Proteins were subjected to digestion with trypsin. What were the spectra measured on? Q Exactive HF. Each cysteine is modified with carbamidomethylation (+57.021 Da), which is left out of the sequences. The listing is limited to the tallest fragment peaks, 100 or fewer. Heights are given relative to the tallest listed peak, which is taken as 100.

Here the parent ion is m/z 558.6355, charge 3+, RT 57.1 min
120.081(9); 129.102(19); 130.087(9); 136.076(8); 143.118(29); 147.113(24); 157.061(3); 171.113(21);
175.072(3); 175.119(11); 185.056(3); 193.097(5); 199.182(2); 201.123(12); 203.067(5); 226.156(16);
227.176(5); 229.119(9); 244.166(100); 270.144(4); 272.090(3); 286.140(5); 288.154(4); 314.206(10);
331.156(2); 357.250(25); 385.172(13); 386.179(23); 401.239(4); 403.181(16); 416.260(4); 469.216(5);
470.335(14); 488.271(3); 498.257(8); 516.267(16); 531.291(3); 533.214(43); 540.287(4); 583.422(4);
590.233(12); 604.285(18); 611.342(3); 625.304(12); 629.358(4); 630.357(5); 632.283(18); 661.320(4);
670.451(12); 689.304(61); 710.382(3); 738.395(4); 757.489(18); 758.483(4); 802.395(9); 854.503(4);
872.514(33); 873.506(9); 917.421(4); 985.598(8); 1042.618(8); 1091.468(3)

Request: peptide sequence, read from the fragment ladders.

The precursor at m/z 558.6355, charge 3+, has a neutral mass of 1672.885 Da.

y ions: C-terminus first, starting mass water plus a proton (19.018):
y1 147.113: +128.095 = K
y2 244.166: +97.053 = P
y3 357.250: +113.084 = L/I
y4 470.335: +113.085 = L/I
y5 583.422: +113.087 = L/I
y6 670.451: +87.029 = S
y7 757.489: +87.038 = S
y8 872.514: +115.025 = D
y9 985.598: +113.084 = L/I
y10 1042.618: +57.020 = G
How far from the last y ion to MH+? 631.27 = a gap, left open

Stepping through the b ions from the N-terminus, beginning from a proton (1.007):
b? 386.179: +385.172 = a gap, left open
b? 533.214: +147.035 = M(+15.99)
b? 632.283: +99.069 = V
b? 689.304: +57.021 = G
b? 802.395: +113.091 = L/I
b? 917.421: +115.026 = D

Reading, N- to C-terminus: [gap 385.172]M[Oxidation]VGLDSSLLLPK (unresolved stretches are given as masses). L stands for leucine or isoleucine, which have the same mass.

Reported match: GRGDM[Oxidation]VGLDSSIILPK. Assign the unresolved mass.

385.172 Da is GRGD, whose residues add up to 385.171.
The peptide's calculated mass is 1672.882 Da.

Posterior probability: 0.99
Peaks accounted for: y1 at 147.113, y2 at 244.166, y3 at 357.250, y4 at 470.335, y5 at 583.422, y6 at 670.451, y7 at 757.489, y8 at 872.514, y9 at 985.598, y10 at 1042.618, b4 at 386.179, b5 at 533.214, b6 at 632.283, b7 at 689.304, b8 at 802.395, b9 at 917.421, y1-H2O at 129.102, y1-NH3 at 130.087, y2-H2O at 226.156, y8-H2O at 854.503, b5-CH4SO at 469.216, b7-CH4SO at 625.304, b8-CH4SO at 738.395, a6 at 604.285, int GL-CO at 143.118, int SS-H2O at 157.061, int GL at 171.113, int SS at 175.072, int DS-H2O at 185.056, int II-CO at 199.182, int SI at 201.123, int DS at 203.067, int II at 227.176, int LD at 229.119, int SSI-H2O at 270.144, int GLD at 286.140, int SSI at 288.154, int SII at 314.206, int SSII at 401.239, int LDSS at 403.181